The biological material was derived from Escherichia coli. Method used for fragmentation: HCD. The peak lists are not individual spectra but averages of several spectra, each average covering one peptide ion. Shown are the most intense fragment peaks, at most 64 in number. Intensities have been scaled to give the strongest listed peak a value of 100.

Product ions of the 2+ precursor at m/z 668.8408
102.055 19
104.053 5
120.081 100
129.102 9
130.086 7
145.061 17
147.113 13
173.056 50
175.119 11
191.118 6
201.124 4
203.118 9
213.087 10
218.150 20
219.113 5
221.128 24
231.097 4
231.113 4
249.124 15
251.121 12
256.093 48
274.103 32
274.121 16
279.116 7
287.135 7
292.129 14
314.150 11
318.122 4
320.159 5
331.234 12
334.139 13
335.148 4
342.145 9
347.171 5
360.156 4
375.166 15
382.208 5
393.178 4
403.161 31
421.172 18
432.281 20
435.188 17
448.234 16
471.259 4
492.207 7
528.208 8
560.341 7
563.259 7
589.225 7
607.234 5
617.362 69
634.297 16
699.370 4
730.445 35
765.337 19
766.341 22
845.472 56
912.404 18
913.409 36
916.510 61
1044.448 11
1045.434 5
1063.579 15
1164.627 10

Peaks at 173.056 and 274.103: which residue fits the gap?
With a residue mass of 101.048, threonine (T) matches the gap of 101.047.

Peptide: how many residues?
Its length is 12 residues.

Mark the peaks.
y1 +K at 147.11, y2 +A at 218.15, y3 +L at 331.23, y4 +T at 432.28, y5 +Q at 560.34, y6 +G at 617.36, y7 +I at 730.45, y8 +D at 845.47, y9 +A at 916.51, y10 +F at 1063.58, y11 +T at 1164.63, b1 +(carb)-E at 173.06, b2 +T at 274.10, b3 +F at 421.17, b4 +A at 492.21, b5 +D at 607.23, y1-H2O at 129.10, y1-NH3 at 130.09, y2-NH3 at 201.12, b2-H2O at 256.09, b3-H2O at 403.16, b5-H2O at 589.23, a1 at 145.06, a3 at 393.18, int. FA-CO at 191.12, int. FA at 219.11, int. TF-CO at 221.13, int. TF-H2O at 231.11, int. TF at 249.12, int. GQT at 287.14, int. TFA at 320.16, int. FAD at 334.14, int. TFAD at 435.19, Imm-E at 102.06, Imm-F at 120.08, int. FAD iso1 at 335.15

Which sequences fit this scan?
{"(carb)-ETFADIGQTLAK": "99%"}

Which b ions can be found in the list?
b1, b2, b3, b4 and b5.

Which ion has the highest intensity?
m/z: 120.081 | Ion: Imm-F | Description: the immonium ion of phenylalanine